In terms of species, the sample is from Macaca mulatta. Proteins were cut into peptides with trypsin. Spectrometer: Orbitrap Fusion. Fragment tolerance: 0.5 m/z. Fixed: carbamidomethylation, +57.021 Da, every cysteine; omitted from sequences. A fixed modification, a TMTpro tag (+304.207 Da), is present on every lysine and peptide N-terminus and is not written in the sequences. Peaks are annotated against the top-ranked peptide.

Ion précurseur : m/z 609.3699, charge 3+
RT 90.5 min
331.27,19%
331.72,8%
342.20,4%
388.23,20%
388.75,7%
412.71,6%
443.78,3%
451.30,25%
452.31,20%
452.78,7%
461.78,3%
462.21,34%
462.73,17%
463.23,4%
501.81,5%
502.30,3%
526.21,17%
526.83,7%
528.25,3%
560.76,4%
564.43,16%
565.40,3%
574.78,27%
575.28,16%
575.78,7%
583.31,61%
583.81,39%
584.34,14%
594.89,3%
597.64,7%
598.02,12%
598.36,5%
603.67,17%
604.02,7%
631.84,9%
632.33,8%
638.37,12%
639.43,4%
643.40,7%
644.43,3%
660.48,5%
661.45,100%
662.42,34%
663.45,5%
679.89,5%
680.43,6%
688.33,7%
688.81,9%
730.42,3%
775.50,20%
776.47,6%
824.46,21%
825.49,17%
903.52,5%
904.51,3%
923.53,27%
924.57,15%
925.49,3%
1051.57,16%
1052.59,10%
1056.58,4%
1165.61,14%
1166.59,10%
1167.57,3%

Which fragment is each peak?
* 451.30 = y1 +K
* 564.43 = y2 +L
* 661.45 = y3 +P
* 331.27 = y3 2+
* 775.50 = y4 +N
* 388.23 = y4 2+
* 903.52 = y5 +Q
* 501.81 = y6 2+ +V
* 594.89 = y7 2+ +W
* 638.37 = b3 +AYV
* 824.46 = b4 +W
* 923.53 = b5 +V
* 462.21 = b5 2+
* 1051.57 = b6 +Q
* 526.21 = b6 2+
* 1165.61 = b7 +N
* 583.31 = b7 2+
* 631.84 = b8 2+ +P
* 688.81 = b9 2+ +L
* 643.40 = y3-H2O
* 574.78 = b7-H2O 2+ or b7-NH3 2+
* 603.67 = parent-H2O 3+
* 565.40 = y2 isotope
* 639.43 = b3 isotope
* 662.42 = y3 isotope
* 776.47 = y4 isotope
* 904.51 = y5 isotope
* 924.57 = b5 isotope
* 1052.59 = b6 isotope
* 1166.59 = b7 isotope

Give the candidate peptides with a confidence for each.
AYVWVQNPLK 99%

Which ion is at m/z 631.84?
It is b8 2+ at m/z 631.84: the first 8 residues (AYVWVQNP), charge 2+.